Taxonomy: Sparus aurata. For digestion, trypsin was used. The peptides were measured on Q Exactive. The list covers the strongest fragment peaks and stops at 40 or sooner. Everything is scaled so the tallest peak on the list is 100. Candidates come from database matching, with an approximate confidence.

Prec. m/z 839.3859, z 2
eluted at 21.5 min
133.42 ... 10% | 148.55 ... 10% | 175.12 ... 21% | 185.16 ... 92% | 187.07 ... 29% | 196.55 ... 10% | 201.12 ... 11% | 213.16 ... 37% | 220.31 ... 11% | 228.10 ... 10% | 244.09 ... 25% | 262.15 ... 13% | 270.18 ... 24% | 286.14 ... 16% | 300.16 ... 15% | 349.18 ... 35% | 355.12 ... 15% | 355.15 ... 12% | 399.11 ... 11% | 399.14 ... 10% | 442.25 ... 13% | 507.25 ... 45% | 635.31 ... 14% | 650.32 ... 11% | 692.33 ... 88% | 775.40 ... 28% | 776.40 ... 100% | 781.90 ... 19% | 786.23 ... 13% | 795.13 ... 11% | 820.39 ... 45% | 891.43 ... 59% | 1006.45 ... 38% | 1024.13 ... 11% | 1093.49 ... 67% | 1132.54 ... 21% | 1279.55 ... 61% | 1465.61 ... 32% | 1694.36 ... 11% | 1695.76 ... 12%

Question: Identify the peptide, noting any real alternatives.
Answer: LVGEGESDAQGQSASSR (prob. 0.99)

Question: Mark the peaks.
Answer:
- 175.12: y1
- 185.16: a2
- 187.07: internal-GE
- 213.16: b2
- 244.09: internal-GEG
- 262.15: y2
- 270.18: b3
- 286.14: internal-VGE
- 349.18: y3
- 507.25: y5
- 635.31: y6
- 692.33: y7
- 820.39: y8
- 891.43: y9
- 1006.45: y10
- 1093.49: y11
- 1279.55: y13
- 1465.61: y15